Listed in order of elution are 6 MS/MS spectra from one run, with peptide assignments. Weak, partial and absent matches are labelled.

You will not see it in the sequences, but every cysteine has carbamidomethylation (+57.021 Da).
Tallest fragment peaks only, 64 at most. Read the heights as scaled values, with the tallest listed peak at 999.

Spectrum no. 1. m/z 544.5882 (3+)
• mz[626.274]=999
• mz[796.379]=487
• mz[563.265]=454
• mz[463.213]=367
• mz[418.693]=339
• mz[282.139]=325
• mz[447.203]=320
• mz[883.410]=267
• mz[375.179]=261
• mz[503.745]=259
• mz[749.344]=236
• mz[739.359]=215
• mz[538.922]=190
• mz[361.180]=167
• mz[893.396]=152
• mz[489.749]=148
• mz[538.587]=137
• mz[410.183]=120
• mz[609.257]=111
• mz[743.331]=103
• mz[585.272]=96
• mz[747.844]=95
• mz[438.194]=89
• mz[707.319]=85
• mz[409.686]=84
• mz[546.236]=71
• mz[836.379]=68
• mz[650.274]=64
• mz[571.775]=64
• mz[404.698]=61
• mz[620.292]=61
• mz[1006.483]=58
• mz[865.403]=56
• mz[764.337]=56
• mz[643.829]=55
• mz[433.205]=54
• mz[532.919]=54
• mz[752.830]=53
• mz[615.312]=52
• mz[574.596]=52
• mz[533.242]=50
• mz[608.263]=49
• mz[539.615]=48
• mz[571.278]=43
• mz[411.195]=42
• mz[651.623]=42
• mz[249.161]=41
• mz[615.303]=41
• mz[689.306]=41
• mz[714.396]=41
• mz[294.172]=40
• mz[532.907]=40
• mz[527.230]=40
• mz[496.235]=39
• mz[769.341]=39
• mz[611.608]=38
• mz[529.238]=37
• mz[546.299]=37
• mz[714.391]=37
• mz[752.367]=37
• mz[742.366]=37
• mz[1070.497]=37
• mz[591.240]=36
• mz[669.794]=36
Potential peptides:
* HRGPDWSGIYSNDK: firm, 99%
Formula: C71H102N22O23
Explained intensity: 79%
Bond coverage: 9 of 13
Neutral mass: 1630.743 Da
Order not shown by the fragments: G3-D5, S11-D13
Peak identities:
• mz[626.274]=999 y5
• mz[796.379]=487 y7
• mz[563.265]=454 b5
• mz[463.213]=367 y4
• mz[418.693]=339 b7++
• mz[282.139]=325 b5++
• mz[447.203]=320 b8++
• mz[883.410]=267 y8
• mz[375.179]=261 b6++
• mz[503.745]=259 b9++
• mz[749.344]=236 b6
• mz[739.359]=215 y6
• mz[538.922]=190 parent-NH3+++
• mz[361.180]=167 y6-H2O++
• mz[893.396]=152 b8
• mz[489.749]=148 ?
• mz[538.587]=137 parent-H2O+++
• mz[410.183]=120 b7-NH3++
• mz[609.257]=111 y5-NH3
• mz[743.331]=103 b13++
• mz[585.272]=96 b10++
• mz[747.844]=95 y13++
• mz[438.194]=89 b8-H2O++
• mz[707.319]=85 ?
• mz[409.686]=84 b7-H2O++
• mz[546.236]=71 b5-NH3
• mz[836.379]=68 b7
• mz[650.274]=64 ?
• mz[571.775]=64 ?
• mz[404.698]=61 ?
• mz[620.292]=61 ?
• mz[1006.483]=58 b9
• mz[865.403]=56 y8-H2O
• mz[764.337]=56 ?
• mz[643.829]=55 ?
• mz[433.205]=54 y8-H2O++
• mz[532.919]=54 ?
• mz[752.830]=53 ?
• mz[615.312]=52 ?
• mz[574.596]=52 ?
• mz[533.242]=50 ?
• mz[608.263]=49 y5-H2O
• mz[539.615]=48 ?
• mz[571.278]=43 ?
• mz[411.195]=42 ?
• mz[651.623]=42 ?
• mz[249.161]=41 ?
• mz[615.303]=41 ?
• mz[689.306]=41 ?
• mz[714.396]=41 ?
• mz[294.172]=40 ?
• mz[532.907]=40 ?
• mz[527.230]=40 ?
• mz[496.235]=39 ?
• mz[769.341]=39 ?
• mz[611.608]=38 ?
• mz[529.238]=37 ?
• mz[546.299]=37 ?
• mz[714.391]=37 ?
• mz[752.367]=37 ?
• mz[742.366]=37 ?
• mz[1070.497]=37 ?
• mz[591.240]=36 ?
• mz[669.794]=36 y12++

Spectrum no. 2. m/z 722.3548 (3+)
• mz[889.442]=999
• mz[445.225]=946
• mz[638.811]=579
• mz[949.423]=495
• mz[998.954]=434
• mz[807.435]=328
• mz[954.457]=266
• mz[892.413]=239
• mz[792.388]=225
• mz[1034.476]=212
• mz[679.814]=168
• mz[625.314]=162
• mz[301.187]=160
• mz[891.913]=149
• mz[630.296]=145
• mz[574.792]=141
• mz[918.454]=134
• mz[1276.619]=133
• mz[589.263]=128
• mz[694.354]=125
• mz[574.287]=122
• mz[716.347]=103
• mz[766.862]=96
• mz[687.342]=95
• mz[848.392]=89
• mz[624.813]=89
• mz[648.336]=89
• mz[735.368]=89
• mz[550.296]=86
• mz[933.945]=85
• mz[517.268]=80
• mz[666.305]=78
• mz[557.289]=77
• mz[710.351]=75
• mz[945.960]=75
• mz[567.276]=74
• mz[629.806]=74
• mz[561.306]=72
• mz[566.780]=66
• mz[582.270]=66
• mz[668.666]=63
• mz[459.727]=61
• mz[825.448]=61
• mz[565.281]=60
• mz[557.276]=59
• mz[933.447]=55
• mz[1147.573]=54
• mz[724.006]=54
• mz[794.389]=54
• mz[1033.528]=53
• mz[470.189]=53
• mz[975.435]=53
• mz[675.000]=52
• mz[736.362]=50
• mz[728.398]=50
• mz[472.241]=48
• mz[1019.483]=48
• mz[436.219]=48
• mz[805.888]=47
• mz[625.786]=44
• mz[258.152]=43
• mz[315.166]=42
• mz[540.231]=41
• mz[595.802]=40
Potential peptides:
* SGIGEIHIPENEPGSSIM(+15.99)PGK: firm, 99%
Formula: C92H149N25O33S
Explained intensity: 63%
Bond coverage: 13 of 20
Neutral mass: 2164.043 Da
Order not shown by the fragments: S1-I3, E5-I6, P9-E10, I17-M18, P19-K21
Peak identities:
• mz[889.442]=999 y9
• mz[445.225]=946 y9++
• mz[638.811]=579 b12++
• mz[949.423]=495 ?
• mz[998.954]=434 ?
• mz[807.435]=328 b8
• mz[954.457]=266 y18++
• mz[892.413]=239 ?
• mz[792.388]=225 y8
• mz[1034.476]=212 ?
• mz[679.814]=168 y13++
• mz[625.314]=162 ?
• mz[301.187]=160 y3
• mz[891.913]=149 ?
• mz[630.296]=145 b12-NH3++
• mz[574.792]=141 b11++ isotope
• mz[918.454]=134 ?
• mz[1276.619]=133 b12
• mz[589.263]=128 internal PGSSIM(+15.99)
• mz[694.354]=125 b7
• mz[574.287]=122 b11++
• mz[716.347]=103 parent-H2O+++
• mz[766.862]=96 ?
• mz[687.342]=95 b13++
• mz[848.392]=89 ?
• mz[624.813]=89 ?
• mz[648.336]=89 y6
• mz[735.368]=89 y7
• mz[550.296]=86 ?
• mz[933.945]=85 ?
• mz[517.268]=80 b10++
• mz[666.305]=78 ?
• mz[557.289]=77 b6
• mz[710.351]=75 ?
• mz[945.960]=75 y18-NH3++
• mz[567.276]=74 ?
• mz[629.806]=74 b12-H2O++
• mz[561.306]=72 y5
• mz[566.780]=66 ?
• mz[582.270]=66 ?
• mz[668.666]=63 ?
• mz[459.727]=61 ?
• mz[825.448]=61 y9-CH4SO
• mz[565.281]=60 b11-H2O++
• mz[557.276]=59 ?
• mz[933.447]=55 ?
• mz[1147.573]=54 b11
• mz[724.006]=54 ?
• mz[794.389]=54 ?
• mz[1033.528]=53 b10
• mz[470.189]=53 internal PENE
• mz[975.435]=53 ?
• mz[675.000]=52 ?
• mz[736.362]=50 y14++
• mz[728.398]=50 y8-CH4SO
• mz[472.241]=48 ?
• mz[1019.483]=48 ?
• mz[436.219]=48 y9-H2O++
• mz[805.888]=47 ?
• mz[625.786]=44 ?
• mz[258.152]=43 ?
• mz[315.166]=42 b4
• mz[540.231]=41 ?
• mz[595.802]=40 ?

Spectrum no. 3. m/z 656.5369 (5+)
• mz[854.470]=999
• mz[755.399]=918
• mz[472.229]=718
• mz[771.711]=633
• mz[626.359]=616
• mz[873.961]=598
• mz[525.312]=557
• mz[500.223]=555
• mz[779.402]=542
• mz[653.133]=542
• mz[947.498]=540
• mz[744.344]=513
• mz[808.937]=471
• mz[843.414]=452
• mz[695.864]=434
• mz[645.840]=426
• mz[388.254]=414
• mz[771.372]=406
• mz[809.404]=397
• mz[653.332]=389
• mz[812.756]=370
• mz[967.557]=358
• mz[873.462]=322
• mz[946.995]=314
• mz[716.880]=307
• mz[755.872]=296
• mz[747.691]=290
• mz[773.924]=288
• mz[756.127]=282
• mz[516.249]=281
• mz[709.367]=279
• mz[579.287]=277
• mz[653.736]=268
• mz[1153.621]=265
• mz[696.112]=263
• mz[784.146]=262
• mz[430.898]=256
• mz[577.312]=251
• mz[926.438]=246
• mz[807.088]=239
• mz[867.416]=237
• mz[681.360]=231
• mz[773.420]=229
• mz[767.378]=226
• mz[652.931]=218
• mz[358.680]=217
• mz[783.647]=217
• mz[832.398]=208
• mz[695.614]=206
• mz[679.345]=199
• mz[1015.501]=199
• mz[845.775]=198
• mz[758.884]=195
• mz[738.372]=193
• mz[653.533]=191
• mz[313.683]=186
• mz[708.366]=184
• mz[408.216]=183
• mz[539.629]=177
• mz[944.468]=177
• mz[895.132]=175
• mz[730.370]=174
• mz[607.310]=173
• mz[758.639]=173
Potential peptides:
* FTNHPFVTAENKFEALAAHDAIVETHGALK: firm, 99%
Formula: C149H224N40O44
Explained intensity: 74%
Bond coverage: 20 of 29
Neutral mass: 3277.648 Da
Order not shown by the fragments: F1-H4, P5-F6, E10-K12, G27-K30
Peak identities:
• mz[854.470]=999 y8
• mz[755.399]=918 y7
• mz[472.229]=718 a4
• mz[771.711]=633 b21+++ isotope
• mz[626.359]=616 y6
• mz[873.961]=598 y17++ isotope
• mz[525.312]=557 y5
• mz[500.223]=555 b4
• mz[779.402]=542 ?
• mz[653.133]=542 parent-NH3^5
• mz[947.498]=540 y18++ isotope
• mz[744.344]=513 b6
• mz[808.937]=471 y16++
• mz[843.414]=452 b7
• mz[695.864]=434 ?
• mz[645.840]=426 y12++
• mz[388.254]=414 y4
• mz[771.372]=406 b21+++
• mz[809.404]=397 ?
• mz[653.332]=389 parent-NH3^5 isotope
• mz[812.756]=370 y23+++
• mz[967.557]=358 y9
• mz[873.462]=322 y17++
• mz[946.995]=314 y18++
• mz[716.880]=307 y14++
• mz[755.872]=296 ?
• mz[747.691]=290 b20+++
• mz[773.924]=288 y15++ isotope
• mz[756.127]=282 ?
• mz[516.249]=281 ?
• mz[709.367]=279 ?
• mz[579.287]=277 ?
• mz[653.736]=268 parent-NH3^5 3rd isotope
• mz[1153.621]=265 y11
• mz[696.112]=263 ?
• mz[784.146]=262 ?
• mz[430.898]=256 y12+++
• mz[577.312]=251 y11++
• mz[926.438]=246 b8-H2O
• mz[807.088]=239 ?
• mz[867.416]=237 b15++
• mz[681.360]=231 y13++
• mz[773.420]=229 y15++
• mz[767.378]=226 b13++
• mz[652.931]=218 parent-H2O^5
• mz[358.680]=217 ?
• mz[783.647]=217 ?
• mz[832.398]=208 ?
• mz[695.614]=206 ?
• mz[679.345]=199 ?
• mz[1015.501]=199 b9
• mz[845.775]=198 y24+++
• mz[758.884]=195 ?
• mz[738.372]=193 y7-NH3
• mz[653.533]=191 parent-NH3^5 2nd isotope
• mz[313.683]=186 y6++
• mz[708.366]=184 y14-NH3++
• mz[408.216]=183 ?
• mz[539.629]=177 y16+++
• mz[944.468]=177 b8
• mz[895.132]=175 ?
• mz[730.370]=174 ?
• mz[607.310]=173 ?
• mz[758.639]=173 ?

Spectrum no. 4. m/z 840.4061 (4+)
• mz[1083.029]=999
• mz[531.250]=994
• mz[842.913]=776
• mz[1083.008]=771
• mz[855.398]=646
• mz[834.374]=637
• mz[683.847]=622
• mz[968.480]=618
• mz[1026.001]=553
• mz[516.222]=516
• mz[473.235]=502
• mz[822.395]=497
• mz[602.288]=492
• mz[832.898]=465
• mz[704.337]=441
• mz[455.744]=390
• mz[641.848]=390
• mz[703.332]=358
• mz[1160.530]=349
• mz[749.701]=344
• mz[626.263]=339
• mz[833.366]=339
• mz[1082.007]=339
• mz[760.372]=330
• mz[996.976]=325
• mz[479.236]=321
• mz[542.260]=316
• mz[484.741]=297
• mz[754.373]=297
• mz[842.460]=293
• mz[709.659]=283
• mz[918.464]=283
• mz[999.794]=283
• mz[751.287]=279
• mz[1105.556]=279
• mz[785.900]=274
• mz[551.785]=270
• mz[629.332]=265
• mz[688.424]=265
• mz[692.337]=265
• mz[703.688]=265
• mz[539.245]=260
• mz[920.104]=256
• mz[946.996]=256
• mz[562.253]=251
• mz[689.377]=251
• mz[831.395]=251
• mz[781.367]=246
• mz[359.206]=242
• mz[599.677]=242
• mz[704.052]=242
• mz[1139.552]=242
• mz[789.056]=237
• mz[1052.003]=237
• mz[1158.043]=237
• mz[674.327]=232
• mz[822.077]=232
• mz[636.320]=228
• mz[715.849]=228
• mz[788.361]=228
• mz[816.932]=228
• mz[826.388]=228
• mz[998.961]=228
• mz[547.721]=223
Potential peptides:
* VIHDNFEIVEGLMTTVHATTSTQMTADGPSR: good, 90%
Formula: C142H228N40O50S2
Explained intensity: 25%
Bond coverage: 9 of 30
Neutral mass: 3357.595 Da
Order not shown by the fragments: V1-E7, V9-E10, G11-L12, M13-Q23, D27-G28, P29-R31
Peak identities:
• mz[1083.029]=999 ?
• mz[531.250]=994 y5
• mz[842.913]=776 ?
• mz[1083.008]=771 ?
• mz[855.398]=646 b7
• mz[834.374]=637 y8
• mz[683.847]=622 b12++
• mz[968.480]=618 b8
• mz[1026.001]=553 ?
• mz[516.222]=516 ?
• mz[473.235]=502 ?
• mz[822.395]=497 ?
• mz[602.288]=492 y6
• mz[832.898]=465 ?
• mz[704.337]=441 ?
• mz[455.744]=390 ?
• mz[641.848]=390 ?
• mz[703.332]=358 y7
• mz[1160.530]=349 ?
• mz[749.701]=344 ?
• mz[626.263]=339 ?
• mz[833.366]=339 ?
• mz[1082.007]=339 y21++
• mz[760.372]=330 ?
• mz[996.976]=325 ?
• mz[479.236]=321 ?
• mz[542.260]=316 ?
• mz[484.741]=297 b8++
• mz[754.373]=297 ?
• mz[842.460]=293 ?
• mz[709.659]=283 ?
• mz[918.464]=283 ?
• mz[999.794]=283 ?
• mz[751.287]=279 ?
• mz[1105.556]=279 ?
• mz[785.900]=274 ?
• mz[551.785]=270 ?
• mz[629.332]=265 ?
• mz[688.424]=265 ?
• mz[692.337]=265 ?
• mz[703.688]=265 ?
• mz[539.245]=260 ?
• mz[920.104]=256 ?
• mz[946.996]=256 ?
• mz[562.253]=251 b5-NH3
• mz[689.377]=251 ?
• mz[831.395]=251 ?
• mz[781.367]=246 ?
• mz[359.206]=242 y3
• mz[599.677]=242 ?
• mz[704.052]=242 ?
• mz[1139.552]=242 b21-H2O++
• mz[789.056]=237 ?
• mz[1052.003]=237 ?
• mz[1158.043]=237 ?
• mz[674.327]=232 ?
• mz[822.077]=232 ?
• mz[636.320]=228 ?
• mz[715.849]=228 ?
• mz[788.361]=228 ?
• mz[816.932]=228 ?
• mz[826.388]=228 ?
• mz[998.961]=228 ?
• mz[547.721]=223 ?

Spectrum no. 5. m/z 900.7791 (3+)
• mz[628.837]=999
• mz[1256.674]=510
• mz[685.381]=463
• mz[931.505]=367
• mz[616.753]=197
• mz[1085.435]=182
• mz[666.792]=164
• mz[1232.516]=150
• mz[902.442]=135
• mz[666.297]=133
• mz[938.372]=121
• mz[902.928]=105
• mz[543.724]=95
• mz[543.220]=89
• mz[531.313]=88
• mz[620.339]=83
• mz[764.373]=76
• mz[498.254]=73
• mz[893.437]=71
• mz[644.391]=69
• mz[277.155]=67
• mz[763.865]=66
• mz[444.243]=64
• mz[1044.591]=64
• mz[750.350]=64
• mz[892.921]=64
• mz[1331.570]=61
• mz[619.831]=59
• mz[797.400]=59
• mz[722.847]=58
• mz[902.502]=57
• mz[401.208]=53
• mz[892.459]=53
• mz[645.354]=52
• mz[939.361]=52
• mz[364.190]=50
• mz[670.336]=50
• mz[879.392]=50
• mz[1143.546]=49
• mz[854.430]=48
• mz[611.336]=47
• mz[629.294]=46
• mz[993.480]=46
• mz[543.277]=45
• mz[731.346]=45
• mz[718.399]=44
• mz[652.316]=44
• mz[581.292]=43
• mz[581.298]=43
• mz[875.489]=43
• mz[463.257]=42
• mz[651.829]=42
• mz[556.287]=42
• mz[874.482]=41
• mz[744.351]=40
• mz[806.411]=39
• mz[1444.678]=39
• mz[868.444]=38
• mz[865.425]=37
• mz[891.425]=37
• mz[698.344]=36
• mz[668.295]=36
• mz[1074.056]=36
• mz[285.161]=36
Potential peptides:
* YLSGDTDADFFVLPDIGTEIAAIEK: firm, 99%
Formula: C123H186N26O42
Explained intensity: 55%
Bond coverage: 12 of 24
Neutral mass: 2699.315 Da
Order not shown by the fragments: Y1-L2, G4-D9, P14-D15, T18-E19, A21-K25
Peak identities:
• mz[628.837]=999 y12++
• mz[1256.674]=510 y12
• mz[685.381]=463 y13++
• mz[931.505]=367 y9
• mz[616.753]=197 ?
• mz[1085.435]=182 b10
• mz[666.792]=164 ?
• mz[1232.516]=150 b11
• mz[902.442]=135 ?
• mz[666.297]=133 ?
• mz[938.372]=121 b9
• mz[902.928]=105 ?
• mz[543.724]=95 ?
• mz[543.220]=89 ?
• mz[531.313]=88 y5
• mz[620.339]=83 y12-NH3++
• mz[764.373]=76 ?
• mz[498.254]=73 ?
• mz[893.437]=71 ?
• mz[644.391]=69 y6
• mz[277.155]=67 b2
• mz[763.865]=66 ?
• mz[444.243]=64 ?
• mz[1044.591]=64 y10
• mz[750.350]=64 ?
• mz[892.921]=64 ?
• mz[1331.570]=61 b12
• mz[619.831]=59 y12-H2O++
• mz[797.400]=59 ?
• mz[722.847]=58 ?
• mz[902.502]=57 ?
• mz[401.208]=53 ?
• mz[892.459]=53 ?
• mz[645.354]=52 ?
• mz[939.361]=52 ?
• mz[364.190]=50 b3
• mz[670.336]=50 ?
• mz[879.392]=50 ?
• mz[1143.546]=49 ?
• mz[854.430]=48 ?
• mz[611.336]=47 ?
• mz[629.294]=46 ?
• mz[993.480]=46 ?
• mz[543.277]=45 ?
• mz[731.346]=45 ?
• mz[718.399]=44 ?
• mz[652.316]=44 ?
• mz[581.292]=43 ?
• mz[581.298]=43 ?
• mz[875.489]=43 y8 isotope
• mz[463.257]=42 ?
• mz[651.829]=42 ?
• mz[556.287]=42 ?
• mz[874.482]=41 y8
• mz[744.351]=40 ?
• mz[806.411]=39 ?
• mz[1444.678]=39 b13
• mz[868.444]=38 ?
• mz[865.425]=37 ?
• mz[891.425]=37 ?
• mz[698.344]=36 ?
• mz[668.295]=36 ?
• mz[1074.056]=36 y20-H2O++
• mz[285.161]=36 ?

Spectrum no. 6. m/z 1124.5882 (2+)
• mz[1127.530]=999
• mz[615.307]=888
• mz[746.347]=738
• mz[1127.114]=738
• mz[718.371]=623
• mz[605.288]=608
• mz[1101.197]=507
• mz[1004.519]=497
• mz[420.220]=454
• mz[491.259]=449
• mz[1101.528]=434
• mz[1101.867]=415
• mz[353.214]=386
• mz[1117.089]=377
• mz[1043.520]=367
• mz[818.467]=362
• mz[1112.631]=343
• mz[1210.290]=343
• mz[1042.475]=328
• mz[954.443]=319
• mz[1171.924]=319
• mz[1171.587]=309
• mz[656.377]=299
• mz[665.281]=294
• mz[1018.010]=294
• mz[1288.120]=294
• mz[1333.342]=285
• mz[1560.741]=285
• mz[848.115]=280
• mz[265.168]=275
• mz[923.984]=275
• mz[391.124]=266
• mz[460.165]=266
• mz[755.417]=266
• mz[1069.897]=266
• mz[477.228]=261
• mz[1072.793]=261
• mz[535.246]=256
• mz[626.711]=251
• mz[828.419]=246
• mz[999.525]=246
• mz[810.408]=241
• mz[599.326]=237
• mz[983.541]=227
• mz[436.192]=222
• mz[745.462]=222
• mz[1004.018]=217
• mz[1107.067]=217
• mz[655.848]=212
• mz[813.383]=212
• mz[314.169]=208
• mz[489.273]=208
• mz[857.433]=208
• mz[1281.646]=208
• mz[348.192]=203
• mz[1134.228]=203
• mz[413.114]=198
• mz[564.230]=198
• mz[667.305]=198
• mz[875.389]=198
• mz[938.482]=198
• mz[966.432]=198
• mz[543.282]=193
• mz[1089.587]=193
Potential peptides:
* EIYAQLIDDVNGVTILAASSR: tentative, 45%
* EIYAQLIDDVNGVTLLAASSR: speculative, 20%
* EIYAQIIDDVNGVTILAASSR: speculative, 20%
Neutral mass: 2247.162 Da
Peak identities, assuming the first:
• mz[1127.530]=999 ?
• mz[615.307]=888 ?
• mz[746.347]=738 ?
• mz[1127.114]=738 ?
• mz[718.371]=623 b6
• mz[605.288]=608 b5
• mz[1101.197]=507 ?
• mz[1004.519]=497 ?
• mz[420.220]=454 y4
• mz[491.259]=449 y5
• mz[1101.528]=434 ?
• mz[1101.867]=415 ?
• mz[353.214]=386 ?
• mz[1117.089]=377 ?
• mz[1043.520]=367 ?
• mz[818.467]=362 y8
• mz[1112.631]=343 ?
• mz[1210.290]=343 ?
• mz[1042.475]=328 ?
• mz[954.443]=319 ?
• mz[1171.924]=319 ?
• mz[1171.587]=309 ?
• mz[656.377]=299 ?
• mz[665.281]=294 ?
• mz[1018.010]=294 ?
• mz[1288.120]=294 ?
• mz[1333.342]=285 ?
• mz[1560.741]=285 ?
• mz[848.115]=280 ?
• mz[265.168]=275 ?
• mz[923.984]=275 ?
• mz[391.124]=266 ?
• mz[460.165]=266 ?
• mz[755.417]=266 ?
• mz[1069.897]=266 ?
• mz[477.228]=261 b4
• mz[1072.793]=261 ?
• mz[535.246]=256 ?
• mz[626.711]=251 ?
• mz[828.419]=246 ?
• mz[999.525]=246 ?
• mz[810.408]=241 ?
• mz[599.326]=237 ?
• mz[983.541]=227 ?
• mz[436.192]=222 ?
• mz[745.462]=222 ?
• mz[1004.018]=217 ?
• mz[1107.067]=217 ?
• mz[655.848]=212 ?
• mz[813.383]=212 ?
• mz[314.169]=208 ?
• mz[489.273]=208 ?
• mz[857.433]=208 ?
• mz[1281.646]=208 ?
• mz[348.192]=203 ?
• mz[1134.228]=203 ?
• mz[413.114]=198 ?
• mz[564.230]=198 ?
• mz[667.305]=198 ?
• mz[875.389]=198 ?
• mz[938.482]=198 ?
• mz[966.432]=198 ?
• mz[543.282]=193 ?
• mz[1089.587]=193 ?

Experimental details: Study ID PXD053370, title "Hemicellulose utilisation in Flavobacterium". The sample material stems from Flavobacterium sp. F52. Whole-cell proteomics of Flavobacterium strains grown on xyloglucan versus glucose as sole carbon source to identify the machinery for xyloglucan utilisation. Triplicate cultures were compared by label-free quantification, revealing an induced polysaccharide utilisation locus (XyGUL). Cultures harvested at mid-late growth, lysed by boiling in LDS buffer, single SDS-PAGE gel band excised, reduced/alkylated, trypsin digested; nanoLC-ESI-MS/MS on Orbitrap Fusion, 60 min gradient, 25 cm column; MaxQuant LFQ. Protease: trypsin. Mass spectrometer: Orbitrap Fusion.